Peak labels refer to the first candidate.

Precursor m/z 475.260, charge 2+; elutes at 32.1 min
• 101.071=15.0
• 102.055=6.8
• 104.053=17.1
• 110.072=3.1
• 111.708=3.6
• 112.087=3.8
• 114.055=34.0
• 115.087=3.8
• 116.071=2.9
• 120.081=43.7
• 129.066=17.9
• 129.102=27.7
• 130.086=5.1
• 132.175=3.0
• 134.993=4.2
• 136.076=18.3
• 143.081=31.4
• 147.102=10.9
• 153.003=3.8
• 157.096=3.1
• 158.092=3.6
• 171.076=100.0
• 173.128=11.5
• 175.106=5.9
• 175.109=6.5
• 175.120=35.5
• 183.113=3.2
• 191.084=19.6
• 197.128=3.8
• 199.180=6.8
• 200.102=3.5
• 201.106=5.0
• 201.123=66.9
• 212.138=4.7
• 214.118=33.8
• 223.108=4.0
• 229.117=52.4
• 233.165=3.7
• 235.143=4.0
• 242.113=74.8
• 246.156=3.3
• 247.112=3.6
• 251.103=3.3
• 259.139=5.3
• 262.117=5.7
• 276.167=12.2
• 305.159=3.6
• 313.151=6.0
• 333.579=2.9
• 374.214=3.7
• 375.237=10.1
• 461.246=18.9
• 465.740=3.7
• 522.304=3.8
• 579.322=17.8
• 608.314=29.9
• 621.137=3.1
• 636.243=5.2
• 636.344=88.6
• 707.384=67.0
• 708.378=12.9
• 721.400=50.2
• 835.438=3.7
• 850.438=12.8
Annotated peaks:
ion	m/z
y1 +R	175.120
y2 +A	246.156
y3 +Q	374.214
y4 +S	461.246
y5 +F	608.314
y6 +L	721.400
y7 +E	850.438
b2 +VE	229.117
y1-NH3	158.092
a2	201.123
immonium Q	101.071
immonium E	102.055
immonium R-NH3	112.087
immonium F	120.081
Top hit: VELFSQAR
Probability correct: 99%
Mods: none
Formula: C42H68N12O13
Calculated monoisotopic mass: 948.5029 Da
Bond coverage: 7 of 7
Protein match: acetyl-CoA C-acyltransferase (Os10g0457600, A3C5F4)
Position in protein: 182-189
Precursor neutral mass: 948.505 Da
Order not fixed by the main ion series: none

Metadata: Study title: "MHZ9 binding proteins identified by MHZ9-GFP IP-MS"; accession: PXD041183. The sample originates from Oryza sativa. Recorded for this sample: material: etiolated seedlings; treatment: ethylene; dose: 10 μL/L; time: 8 h ethylene, 2-day-old seedlings; extract: GFP-Trap immunoprecipitation. Enzymatic digestion was performed using trypsin. MS used: Q Exactive.